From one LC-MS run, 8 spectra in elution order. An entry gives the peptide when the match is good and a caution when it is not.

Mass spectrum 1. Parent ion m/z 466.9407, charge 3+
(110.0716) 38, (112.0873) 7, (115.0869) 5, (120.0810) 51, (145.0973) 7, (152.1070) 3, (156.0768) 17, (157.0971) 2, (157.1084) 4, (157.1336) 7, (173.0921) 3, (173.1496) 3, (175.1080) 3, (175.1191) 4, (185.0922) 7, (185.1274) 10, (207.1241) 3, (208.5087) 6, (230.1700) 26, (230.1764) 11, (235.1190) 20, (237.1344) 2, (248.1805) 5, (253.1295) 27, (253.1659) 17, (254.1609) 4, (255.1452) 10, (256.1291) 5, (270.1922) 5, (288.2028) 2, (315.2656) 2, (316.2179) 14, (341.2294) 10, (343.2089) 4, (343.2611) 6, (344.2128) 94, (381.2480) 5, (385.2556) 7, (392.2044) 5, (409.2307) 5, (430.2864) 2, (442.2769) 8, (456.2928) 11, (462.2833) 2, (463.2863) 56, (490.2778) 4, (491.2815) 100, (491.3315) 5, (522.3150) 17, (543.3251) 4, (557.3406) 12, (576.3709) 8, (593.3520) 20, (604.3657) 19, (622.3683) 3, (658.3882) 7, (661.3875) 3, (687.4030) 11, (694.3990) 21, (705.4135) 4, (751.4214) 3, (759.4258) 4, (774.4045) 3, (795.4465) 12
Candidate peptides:
1. [+229.1629]-NFLTTAIRPH (confident)
Mods: a TMT 6/10/11-plex tag on the N-terminus
Monoisotopic mass: 1397.7982 Da
Taxon: Homo sapiens
Specificity: one end was not made by the enzyme
Annotated peaks: imm H 110.0716, imm R-NH3 112.0873, imm F 120.0810, internal TA-CO 145.0973, y(1) 156.0768, internal AI-CO 157.1336, internal TA 173.0921, internal AI 185.1274, tag ion 230.1700, y(2)-H2O 235.1190, y(2) 253.1295, internal RP 254.1609, internal IR 270.1922, a(1) 316.2179, internal AIR 341.2294, b(1) 344.2128, y(3)-NH3 392.2044, y(3) 409.2307, internal TAIR 442.2769, a(2) 463.2863, b(2) 491.2815, y(4) 522.3150, a(3) 576.3709, y(5) 593.3520, b(3) 604.3657, b(9) 2+ 622.3683, b(4)-H2O 687.4030, y(6) 694.3990, b(4) 705.4135, y(7) 795.4465

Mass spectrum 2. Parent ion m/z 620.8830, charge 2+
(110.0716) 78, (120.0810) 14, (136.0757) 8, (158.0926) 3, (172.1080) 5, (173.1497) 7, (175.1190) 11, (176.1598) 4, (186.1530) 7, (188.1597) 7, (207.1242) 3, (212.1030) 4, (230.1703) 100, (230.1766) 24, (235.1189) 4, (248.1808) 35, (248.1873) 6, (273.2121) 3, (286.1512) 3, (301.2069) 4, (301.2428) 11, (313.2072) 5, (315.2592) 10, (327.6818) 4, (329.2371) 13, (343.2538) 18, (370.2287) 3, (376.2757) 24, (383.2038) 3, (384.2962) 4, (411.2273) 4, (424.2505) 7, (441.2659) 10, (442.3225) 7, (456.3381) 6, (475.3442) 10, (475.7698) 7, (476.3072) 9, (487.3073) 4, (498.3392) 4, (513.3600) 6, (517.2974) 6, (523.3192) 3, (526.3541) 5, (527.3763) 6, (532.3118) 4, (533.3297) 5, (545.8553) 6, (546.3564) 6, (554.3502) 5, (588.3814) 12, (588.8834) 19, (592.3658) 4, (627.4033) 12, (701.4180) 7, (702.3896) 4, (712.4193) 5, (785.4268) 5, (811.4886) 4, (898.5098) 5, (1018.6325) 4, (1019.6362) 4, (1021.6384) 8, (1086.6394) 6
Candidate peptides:
1. [+229.1629]-LLALSGPGGGR[+14.0157] (unlikely)
2. [+229.1629]-LIPITGGNAR (unlikely)
The evidence is split between these peptides.
Annotated peaks (best match): y(1)-NH3 172.1080, tag ion 230.1703, y(3)-NH3 286.1512, a(1) 315.2592, b(1) 343.2538, b(2) 456.3381, b(3) 527.3763, y(9) 785.4268, y(10) 898.5098

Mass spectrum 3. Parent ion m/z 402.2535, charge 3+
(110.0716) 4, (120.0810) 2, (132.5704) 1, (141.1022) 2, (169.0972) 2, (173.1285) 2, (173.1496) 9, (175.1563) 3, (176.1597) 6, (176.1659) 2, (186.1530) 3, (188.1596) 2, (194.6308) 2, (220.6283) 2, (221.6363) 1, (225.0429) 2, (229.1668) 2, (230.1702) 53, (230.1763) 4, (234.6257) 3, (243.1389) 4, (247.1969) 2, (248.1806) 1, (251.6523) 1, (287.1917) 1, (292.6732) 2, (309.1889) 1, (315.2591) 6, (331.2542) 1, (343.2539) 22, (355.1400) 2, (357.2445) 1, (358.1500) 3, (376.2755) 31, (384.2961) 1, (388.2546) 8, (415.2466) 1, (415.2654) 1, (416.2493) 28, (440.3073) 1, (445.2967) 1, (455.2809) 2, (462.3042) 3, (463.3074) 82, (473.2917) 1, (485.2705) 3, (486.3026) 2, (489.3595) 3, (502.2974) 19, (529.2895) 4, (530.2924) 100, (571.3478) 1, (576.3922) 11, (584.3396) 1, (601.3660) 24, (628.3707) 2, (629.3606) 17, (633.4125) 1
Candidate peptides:
1. [+229.1629]-LPMGSIK[+229.1629] with an M+1 precursor (probable)
Mods: a TMT 6/10/11-plex tag on the N-terminus and a TMT 6/10/11-plex tag on K7
Monoisotopic mass: 1202.7463 Da
Taxon: Homo sapiens
Annotated peaks: tag ion 230.1702, a(1) 315.2591, b(1) 343.2539, y(1) 376.2755, b(2) 440.3073, y(2) 489.3595, b(3) 571.3478, y(3) 576.3922, b(4) 628.3707, y(4) 633.4125

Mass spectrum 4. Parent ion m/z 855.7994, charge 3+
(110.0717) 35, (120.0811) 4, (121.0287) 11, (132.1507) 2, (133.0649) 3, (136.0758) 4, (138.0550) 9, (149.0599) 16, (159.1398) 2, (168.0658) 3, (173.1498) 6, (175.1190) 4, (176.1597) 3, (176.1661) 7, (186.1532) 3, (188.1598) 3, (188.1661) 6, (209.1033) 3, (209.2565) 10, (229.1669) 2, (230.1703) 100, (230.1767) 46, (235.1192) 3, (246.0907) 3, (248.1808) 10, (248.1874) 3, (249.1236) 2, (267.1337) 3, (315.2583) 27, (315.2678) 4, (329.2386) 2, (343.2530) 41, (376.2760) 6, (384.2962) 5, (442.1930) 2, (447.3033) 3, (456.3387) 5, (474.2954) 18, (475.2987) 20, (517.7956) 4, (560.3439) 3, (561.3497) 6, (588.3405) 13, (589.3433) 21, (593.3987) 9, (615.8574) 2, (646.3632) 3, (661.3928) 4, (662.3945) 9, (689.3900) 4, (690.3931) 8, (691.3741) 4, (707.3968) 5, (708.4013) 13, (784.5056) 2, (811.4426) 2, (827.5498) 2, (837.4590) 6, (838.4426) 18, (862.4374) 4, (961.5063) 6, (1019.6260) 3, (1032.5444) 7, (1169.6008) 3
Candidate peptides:
1. [+229.1629]-LIHPTENITFHAVSSVVNNSR with an M+1 precursor (probable)
Mods: a TMT 6/10/11-plex tag on the N-terminus
Monoisotopic mass: 2563.3710 Da
Taxon: Homo sapiens
Annotated peaks: imm H 110.0717, imm F 120.0811, y(1) 175.1190, tag ion 230.1703, a(1) 315.2583, b(1) 343.2530, internal PTEN 442.1930, b(2) 456.3387, b(7) 2+ 517.7956, b(3) 593.3987, b(9)-H2O 2+ 615.8574, b(10)-H2O 2+ 689.3900, y(8) 862.4374, y(9) 961.5063, y(10) 1032.5444, y(11) 1169.6008

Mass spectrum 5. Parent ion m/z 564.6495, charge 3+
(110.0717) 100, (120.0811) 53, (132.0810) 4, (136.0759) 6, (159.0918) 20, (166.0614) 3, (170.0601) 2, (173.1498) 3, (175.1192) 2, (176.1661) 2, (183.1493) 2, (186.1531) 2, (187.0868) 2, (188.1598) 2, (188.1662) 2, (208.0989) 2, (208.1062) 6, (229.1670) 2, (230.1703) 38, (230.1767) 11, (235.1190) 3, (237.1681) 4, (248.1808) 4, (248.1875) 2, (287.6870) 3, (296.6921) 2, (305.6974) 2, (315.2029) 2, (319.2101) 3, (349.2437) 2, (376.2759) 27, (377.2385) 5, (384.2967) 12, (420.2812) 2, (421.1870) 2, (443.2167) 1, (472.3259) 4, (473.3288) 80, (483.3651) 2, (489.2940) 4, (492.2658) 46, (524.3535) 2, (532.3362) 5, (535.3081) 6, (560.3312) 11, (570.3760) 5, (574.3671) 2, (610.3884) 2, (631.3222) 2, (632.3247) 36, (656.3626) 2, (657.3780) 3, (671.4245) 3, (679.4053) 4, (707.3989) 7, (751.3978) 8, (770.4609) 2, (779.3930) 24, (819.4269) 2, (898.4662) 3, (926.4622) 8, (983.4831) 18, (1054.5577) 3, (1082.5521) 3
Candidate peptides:
1. [+229.1629]-FDAS[-18.0106]FFGVHPK[+229.1629] (probable)
Mods: a TMT 6/10/11-plex tag on the N-terminus, dehydration on S4 and a TMT 6/10/11-plex tag on K11
Monoisotopic mass: 1690.9237 Da
Taxon: Homo sapiens
Annotated peaks: imm H 110.0717, imm F 120.0811, tag ion 230.1703, internal HP 235.1190, y(2) 2+ 237.1681, y(3) 2+ 305.6974, a(1) 349.2437, y(1) 376.2759, b(1) 377.2385, internal S[-18.0106]FFG 421.1870, y(2) 473.3288, b(2) 492.2658, a(3) 535.3081, y(3) 610.3884, b(4) 632.3247, a(5) 751.3978, b(5) 779.3930, a(6) 898.4662, b(6) 926.4622, b(7) 983.4831, a(8) 1054.5577, b(8) 1082.5521

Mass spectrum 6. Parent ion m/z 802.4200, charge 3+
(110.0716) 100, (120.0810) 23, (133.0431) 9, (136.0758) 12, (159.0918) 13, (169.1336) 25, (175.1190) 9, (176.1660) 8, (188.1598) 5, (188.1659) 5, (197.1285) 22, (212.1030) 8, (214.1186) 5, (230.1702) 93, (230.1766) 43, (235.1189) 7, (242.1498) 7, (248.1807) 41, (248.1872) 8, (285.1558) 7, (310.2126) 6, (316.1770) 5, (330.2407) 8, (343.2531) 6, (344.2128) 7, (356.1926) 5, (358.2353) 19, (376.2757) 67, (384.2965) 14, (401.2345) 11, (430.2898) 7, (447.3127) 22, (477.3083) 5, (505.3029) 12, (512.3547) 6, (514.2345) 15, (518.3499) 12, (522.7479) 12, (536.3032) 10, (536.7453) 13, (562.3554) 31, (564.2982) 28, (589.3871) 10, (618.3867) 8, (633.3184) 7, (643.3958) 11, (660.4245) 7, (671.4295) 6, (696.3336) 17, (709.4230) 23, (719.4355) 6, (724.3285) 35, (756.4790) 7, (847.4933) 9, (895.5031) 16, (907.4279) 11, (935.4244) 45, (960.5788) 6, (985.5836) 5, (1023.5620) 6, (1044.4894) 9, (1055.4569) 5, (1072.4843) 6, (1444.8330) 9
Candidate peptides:
1. [+229.1629]-NGYC[+57.0215]PNHPVIQWFWK[+229.1629] with an M+1 precursor (confident)
Mods: a TMT 6/10/11-plex tag on the N-terminus, carbamidomethylation on C4 and a TMT 6/10/11-plex tag on K15
Monoisotopic mass: 2403.2352 Da
Taxon: Homo sapiens
Annotated peaks: imm H 110.0716, imm F 120.0810, imm C(cam) 133.0431, imm Y 136.0758, imm W 159.0918, internal PV-CO 169.1336, internal PV 197.1285, internal PN 212.1030, tag ion 230.1702, internal HP 235.1189, internal IQ 242.1498, internal PVI 310.2126, b(1) 344.2128, y(1) 376.2757, b(2) 401.2345, a(3) 536.3032, b(7) 2+ 536.7453, y(2) 562.3554, b(3) 564.2982, a(4) 696.3336, y(3) 709.4230, b(4) 724.3285, y(4) 895.5031, a(6) 907.4279, b(6) 935.4244, y(5) 1023.5620, a(7) 1044.4894, b(7)-NH3 1055.4569, b(7) 1072.4843

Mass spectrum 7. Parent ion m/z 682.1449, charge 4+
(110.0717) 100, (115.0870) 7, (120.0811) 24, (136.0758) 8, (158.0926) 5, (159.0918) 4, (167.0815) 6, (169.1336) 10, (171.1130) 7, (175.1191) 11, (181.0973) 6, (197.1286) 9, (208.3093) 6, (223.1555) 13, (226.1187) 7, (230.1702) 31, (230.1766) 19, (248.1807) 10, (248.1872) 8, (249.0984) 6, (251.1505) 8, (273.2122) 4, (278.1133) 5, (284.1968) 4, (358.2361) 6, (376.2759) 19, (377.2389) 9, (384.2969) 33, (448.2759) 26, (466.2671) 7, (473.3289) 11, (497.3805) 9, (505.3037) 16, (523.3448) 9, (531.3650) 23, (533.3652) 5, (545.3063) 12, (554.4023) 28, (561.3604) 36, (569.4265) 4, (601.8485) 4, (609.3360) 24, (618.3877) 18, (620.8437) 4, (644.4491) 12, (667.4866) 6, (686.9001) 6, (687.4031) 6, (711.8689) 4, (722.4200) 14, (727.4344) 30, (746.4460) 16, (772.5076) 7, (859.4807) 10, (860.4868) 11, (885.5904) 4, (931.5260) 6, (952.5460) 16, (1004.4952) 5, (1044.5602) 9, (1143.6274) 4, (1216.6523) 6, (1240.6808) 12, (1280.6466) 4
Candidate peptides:
1. [+229.1629]-FALPS[-18.0106]PQHILGLPVGQHIYLSAR (probable)
Mods: a TMT 6/10/11-plex tag on the N-terminus and dehydration on S5
Monoisotopic mass: 2724.5431 Da
Taxon: Homo sapiens
Annotated peaks: imm H 110.0717, imm F 120.0811, imm Y 136.0758, y(1)-NH3 158.0926, internal PS[-18.0106] 167.0815, internal PV-CO 169.1336, internal LG 171.1130, y(1) 175.1191, internal PV 197.1286, internal HI-CO 223.1555, internal PQ 226.1187, tag ion 230.1702, internal HI 251.1505, internal ILG 284.1968, b(1) 377.2389, b(2) 448.2759, a(3) 533.3652, b(8) 2+ 545.3063, b(3) 561.3604, b(9) 2+ 601.8485, y(5) 609.3360, y(11) 2+ 620.8437, b(11) 2+ 686.9001, b(11) 2+ M+1 687.4031, y(6) 722.4200, b(5) 727.4344, y(7) 859.4807, b(7) 952.5460, y(9) 1044.5602, y(10) 1143.6274, y(11) 1240.6808

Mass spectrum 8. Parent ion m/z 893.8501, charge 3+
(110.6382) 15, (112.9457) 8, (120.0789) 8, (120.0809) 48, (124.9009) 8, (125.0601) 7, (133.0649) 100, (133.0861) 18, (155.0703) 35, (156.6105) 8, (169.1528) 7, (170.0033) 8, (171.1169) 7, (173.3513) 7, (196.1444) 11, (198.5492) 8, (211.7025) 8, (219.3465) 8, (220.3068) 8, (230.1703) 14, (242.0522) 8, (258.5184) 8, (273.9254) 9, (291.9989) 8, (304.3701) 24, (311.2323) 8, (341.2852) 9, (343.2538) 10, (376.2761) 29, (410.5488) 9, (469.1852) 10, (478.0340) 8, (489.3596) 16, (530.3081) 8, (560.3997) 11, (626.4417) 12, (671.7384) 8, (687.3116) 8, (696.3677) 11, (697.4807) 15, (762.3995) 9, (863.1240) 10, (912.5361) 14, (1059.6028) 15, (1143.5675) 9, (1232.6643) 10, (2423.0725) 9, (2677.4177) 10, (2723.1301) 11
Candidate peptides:
1. [+229.1629]-IIGINGDFFANMVVDAVLAIK[+229.1629] with an M+1 precursor (likely)
2. [+229.1629]-IIGINGDFFAN[+0.9840]MVVDAVLAIK[+229.1629] (unlikely)
Either deamidation, or the instrument picked a heavier isotope.
Taxon: Homo sapiens
Annotated peaks (best match): imm F 120.0809, tag ion 230.1703, b(1) 343.2538, y(1) 376.2761, y(2) 489.3596, y(3) 560.3997, b(4) 626.4417, b(7) 912.5361, b(8) 1059.6028

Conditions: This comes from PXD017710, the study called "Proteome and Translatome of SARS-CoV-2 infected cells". Sampled organism(s): Homo sapiens. The digesting enzyme was trypsin. The instrument was Q Exactive HF, and the fragmentation method was HCD.